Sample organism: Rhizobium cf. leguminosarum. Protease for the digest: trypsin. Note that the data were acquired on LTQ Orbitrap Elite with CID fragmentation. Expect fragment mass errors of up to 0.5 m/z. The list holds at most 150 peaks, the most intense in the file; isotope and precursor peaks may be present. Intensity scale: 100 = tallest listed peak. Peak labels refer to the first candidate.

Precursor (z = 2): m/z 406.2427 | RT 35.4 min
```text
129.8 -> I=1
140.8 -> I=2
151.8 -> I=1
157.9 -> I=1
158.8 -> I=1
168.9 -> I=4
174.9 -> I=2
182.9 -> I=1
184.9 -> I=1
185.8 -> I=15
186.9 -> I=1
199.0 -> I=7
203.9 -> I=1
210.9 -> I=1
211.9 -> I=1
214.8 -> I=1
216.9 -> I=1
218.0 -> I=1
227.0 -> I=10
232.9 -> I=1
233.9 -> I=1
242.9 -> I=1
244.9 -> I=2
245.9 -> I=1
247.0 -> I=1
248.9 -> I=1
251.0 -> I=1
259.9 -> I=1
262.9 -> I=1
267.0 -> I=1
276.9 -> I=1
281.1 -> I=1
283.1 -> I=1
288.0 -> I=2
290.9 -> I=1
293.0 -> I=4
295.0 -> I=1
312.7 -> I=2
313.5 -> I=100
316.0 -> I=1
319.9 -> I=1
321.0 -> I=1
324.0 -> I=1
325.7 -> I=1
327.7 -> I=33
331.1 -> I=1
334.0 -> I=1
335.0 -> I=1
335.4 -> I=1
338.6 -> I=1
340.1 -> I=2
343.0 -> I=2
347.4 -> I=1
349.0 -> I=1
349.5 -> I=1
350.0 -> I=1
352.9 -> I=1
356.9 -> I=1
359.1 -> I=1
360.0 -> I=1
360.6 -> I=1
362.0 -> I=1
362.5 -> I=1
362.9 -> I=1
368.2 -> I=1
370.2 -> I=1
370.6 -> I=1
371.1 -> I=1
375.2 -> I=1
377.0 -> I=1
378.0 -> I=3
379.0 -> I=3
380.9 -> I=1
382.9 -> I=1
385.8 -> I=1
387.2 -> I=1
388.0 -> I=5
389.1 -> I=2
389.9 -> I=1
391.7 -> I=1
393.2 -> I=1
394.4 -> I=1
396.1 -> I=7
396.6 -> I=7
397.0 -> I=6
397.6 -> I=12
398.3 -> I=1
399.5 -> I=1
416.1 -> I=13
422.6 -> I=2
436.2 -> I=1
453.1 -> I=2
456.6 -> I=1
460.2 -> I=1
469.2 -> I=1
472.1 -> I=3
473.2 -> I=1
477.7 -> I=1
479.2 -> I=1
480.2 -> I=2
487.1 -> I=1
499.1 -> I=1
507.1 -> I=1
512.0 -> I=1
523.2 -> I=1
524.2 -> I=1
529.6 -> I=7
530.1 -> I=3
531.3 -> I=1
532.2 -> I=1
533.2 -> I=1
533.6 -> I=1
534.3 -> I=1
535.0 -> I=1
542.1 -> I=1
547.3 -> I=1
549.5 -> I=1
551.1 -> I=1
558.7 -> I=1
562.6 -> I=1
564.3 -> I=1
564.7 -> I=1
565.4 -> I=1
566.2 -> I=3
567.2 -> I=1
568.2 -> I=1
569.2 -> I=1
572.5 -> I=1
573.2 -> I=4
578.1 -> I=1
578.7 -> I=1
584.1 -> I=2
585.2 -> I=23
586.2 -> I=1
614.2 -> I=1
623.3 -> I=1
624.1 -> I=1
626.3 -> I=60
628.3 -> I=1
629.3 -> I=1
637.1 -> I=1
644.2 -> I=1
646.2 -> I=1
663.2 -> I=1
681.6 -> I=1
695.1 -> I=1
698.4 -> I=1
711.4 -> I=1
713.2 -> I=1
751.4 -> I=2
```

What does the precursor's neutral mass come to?
810.471 Da, where the mass equals 2 times (m/z − 1.00728).

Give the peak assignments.
416.1  y4
626.3  y6
313.5  y6 2+
185.8  b2
396.1  b4
168.9  b2-NH3
378.0  b4-H2O

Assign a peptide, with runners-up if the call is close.
1. ANPLGALR (99%)

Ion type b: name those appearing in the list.
b2 and b4.

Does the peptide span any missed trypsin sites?
Zero missed sites.

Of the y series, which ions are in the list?
y4 and y6.